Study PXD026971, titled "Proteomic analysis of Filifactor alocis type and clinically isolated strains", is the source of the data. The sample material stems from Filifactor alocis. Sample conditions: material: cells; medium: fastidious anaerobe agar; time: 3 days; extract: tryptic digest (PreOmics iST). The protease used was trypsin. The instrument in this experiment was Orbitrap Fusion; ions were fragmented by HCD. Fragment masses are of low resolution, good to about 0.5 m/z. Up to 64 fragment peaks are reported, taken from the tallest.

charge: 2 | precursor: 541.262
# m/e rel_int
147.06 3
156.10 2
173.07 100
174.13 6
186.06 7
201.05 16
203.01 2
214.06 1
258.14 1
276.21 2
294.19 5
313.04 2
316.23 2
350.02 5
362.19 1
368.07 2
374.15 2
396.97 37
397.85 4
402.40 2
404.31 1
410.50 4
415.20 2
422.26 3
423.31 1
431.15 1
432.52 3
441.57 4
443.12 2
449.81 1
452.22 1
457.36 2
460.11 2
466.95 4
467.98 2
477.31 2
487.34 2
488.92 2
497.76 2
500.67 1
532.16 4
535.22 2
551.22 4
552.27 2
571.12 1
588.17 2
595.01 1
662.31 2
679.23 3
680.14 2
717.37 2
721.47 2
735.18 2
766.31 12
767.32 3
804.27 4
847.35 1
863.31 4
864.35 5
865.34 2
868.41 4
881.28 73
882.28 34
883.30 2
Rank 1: SIDSQEQFK 99%
Modified residues: none
Elemental formula: C46H72N12O18
Share of listed intensity explained: 67%
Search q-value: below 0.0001
Measured neutral mass: 1080.509 Da
Ions assigned:
147.06	y1 +K
294.19	y2 +F
422.26	y3 +Q
551.22	y4 +E
679.23	y5 +Q
766.31	y6 +S
881.28	y7 +D
497.76	y8^2 +I
201.05	b2 +SI
662.31	y5-17
863.31	y7-18
864.35	y7-17
173.07	a2
532.16	p-18^2
552.27	y4+i
680.14	y5+i
767.32	y6+i
865.34	y7-17+i
882.28	y7+i